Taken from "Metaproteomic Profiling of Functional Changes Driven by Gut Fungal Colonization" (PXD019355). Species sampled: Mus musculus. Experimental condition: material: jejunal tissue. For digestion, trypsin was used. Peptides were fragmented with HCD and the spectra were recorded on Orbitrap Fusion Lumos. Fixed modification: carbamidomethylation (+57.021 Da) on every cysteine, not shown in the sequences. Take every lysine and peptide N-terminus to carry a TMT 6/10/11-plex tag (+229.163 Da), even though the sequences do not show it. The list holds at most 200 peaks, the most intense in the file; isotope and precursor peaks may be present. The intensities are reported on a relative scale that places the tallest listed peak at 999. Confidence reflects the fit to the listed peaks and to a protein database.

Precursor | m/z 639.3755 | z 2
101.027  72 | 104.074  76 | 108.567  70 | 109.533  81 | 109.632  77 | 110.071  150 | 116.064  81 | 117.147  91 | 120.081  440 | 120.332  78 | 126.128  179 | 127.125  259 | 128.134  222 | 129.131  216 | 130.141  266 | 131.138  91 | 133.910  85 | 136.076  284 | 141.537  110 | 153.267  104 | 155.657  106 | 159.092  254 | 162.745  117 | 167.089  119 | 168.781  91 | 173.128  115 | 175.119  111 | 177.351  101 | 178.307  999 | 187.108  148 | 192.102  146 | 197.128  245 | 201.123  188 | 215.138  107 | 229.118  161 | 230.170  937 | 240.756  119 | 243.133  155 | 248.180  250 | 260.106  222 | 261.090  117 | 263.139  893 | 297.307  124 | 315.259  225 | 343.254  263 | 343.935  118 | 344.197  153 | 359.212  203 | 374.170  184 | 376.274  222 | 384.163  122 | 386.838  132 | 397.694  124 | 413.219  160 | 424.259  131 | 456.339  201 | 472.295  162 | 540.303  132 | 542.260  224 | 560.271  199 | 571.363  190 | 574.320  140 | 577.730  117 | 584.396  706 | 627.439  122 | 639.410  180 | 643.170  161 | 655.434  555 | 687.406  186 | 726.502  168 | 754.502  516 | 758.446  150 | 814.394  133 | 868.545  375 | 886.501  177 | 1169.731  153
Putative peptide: ILQAVNFPF (confident, 99%)
Molecular formula: C60[13C]4H97N12[15N]O14
Calculated monoisotopic mass: 1276.7382 Da
Mass error: -1.4 ppm
Bond coverage: 7 of 8
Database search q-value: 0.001
Protein: cAMP-dependent protein kinase catalytic subunit alpha (Prkaca, P05132)
Location: 95-103
Species: Mus musculus
Neutral mass: 1276.736 Da
Peptide ends: one end was not made by the enzyme
Order taken from the database: P8-F9
Peak annotations: 120.081 -> immonium F, 126.128 -> reporter, 127.125 -> reporter, 128.134 -> reporter, 129.131 -> reporter, 130.141 -> reporter, 131.138 -> reporter, 230.170 -> whole tag, 263.139 -> y2, 315.259 -> a1, 343.254 -> b1, 456.339 -> b2, 584.396 -> b3, 627.439 -> a4, 655.434 -> b4, 754.502 -> b5, 868.545 -> b6